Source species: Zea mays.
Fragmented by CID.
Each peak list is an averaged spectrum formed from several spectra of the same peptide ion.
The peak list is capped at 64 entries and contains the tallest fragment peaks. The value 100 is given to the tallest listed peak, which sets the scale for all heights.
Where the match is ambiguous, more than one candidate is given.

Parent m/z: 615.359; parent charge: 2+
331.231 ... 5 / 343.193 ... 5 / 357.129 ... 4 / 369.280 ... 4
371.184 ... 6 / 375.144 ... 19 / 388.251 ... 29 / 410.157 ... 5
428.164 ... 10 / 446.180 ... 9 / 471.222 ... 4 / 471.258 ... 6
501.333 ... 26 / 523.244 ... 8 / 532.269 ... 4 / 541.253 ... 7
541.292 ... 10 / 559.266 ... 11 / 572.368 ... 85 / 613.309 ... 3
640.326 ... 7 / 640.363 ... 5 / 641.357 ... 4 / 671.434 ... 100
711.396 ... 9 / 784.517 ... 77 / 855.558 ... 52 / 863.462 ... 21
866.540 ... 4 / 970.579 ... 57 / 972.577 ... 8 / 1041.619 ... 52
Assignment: STADALVAIGLAK (99%)
Modifications: none; Elemental formula: C54H96N14O18; Monoisotopic mass: 1228.7027 Da; Share of listed intensity explained: 85%; Bonds covered: 9 of 12
Labelled peaks:
y3+	331.231
y4+	388.251
y5+	501.333
y6+	572.368
y7+	671.434
y8+	784.517
y9+	855.558
y10+	970.579
y11+	1041.619
b4+	375.144
b5+	446.180
b6+	559.266
b4-H2O+	357.129
b5-H2O+	428.164
b6-H2O+	541.253
b7-H2O+	640.326
ADAL internal	371.184